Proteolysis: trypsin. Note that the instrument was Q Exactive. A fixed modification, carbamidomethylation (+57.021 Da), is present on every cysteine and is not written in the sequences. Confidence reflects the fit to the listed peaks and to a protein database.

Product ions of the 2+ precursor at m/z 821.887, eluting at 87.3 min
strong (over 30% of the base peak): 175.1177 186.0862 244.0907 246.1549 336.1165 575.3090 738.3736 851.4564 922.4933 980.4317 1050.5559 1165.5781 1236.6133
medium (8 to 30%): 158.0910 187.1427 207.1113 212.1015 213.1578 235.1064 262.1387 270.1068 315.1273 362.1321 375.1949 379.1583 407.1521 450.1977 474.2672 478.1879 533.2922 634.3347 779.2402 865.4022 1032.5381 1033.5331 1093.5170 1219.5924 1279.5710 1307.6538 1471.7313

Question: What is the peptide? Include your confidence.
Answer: GDYAADQALYTVEAR, 99%

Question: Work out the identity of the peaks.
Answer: y1-NH3 at 158.0910; y1 at 175.1177; int YA-CO at 207.1113; int YA at 235.1064; int DQ at 244.0907; y2 at 246.1549; int ADQ at 315.1273; b3 at 336.1165; y3 at 375.1949; a4 at 379.1583; b4 at 407.1521; a5 at 450.1977; y4 at 474.2672; b5 at 478.1879; y5 at 575.3090; y6 at 738.3736; y7 at 851.4564; y8 at 922.4933; y9-H2O at 1032.5381; y9-NH3 at 1033.5331; y9 at 1050.5559; y10 at 1165.5781; y11-NH3 at 1219.5924; y11 at 1236.6133; y12 at 1307.6538

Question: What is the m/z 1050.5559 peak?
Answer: m/z 1050.5559, ion y9, the last 9 residues (QALYTVEAR), charge 1+.

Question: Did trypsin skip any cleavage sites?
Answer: Missed sites: 0.

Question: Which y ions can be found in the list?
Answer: y1, y2, y3, y4, y5, y6, y7, y8, y9, y10, y11 and y12.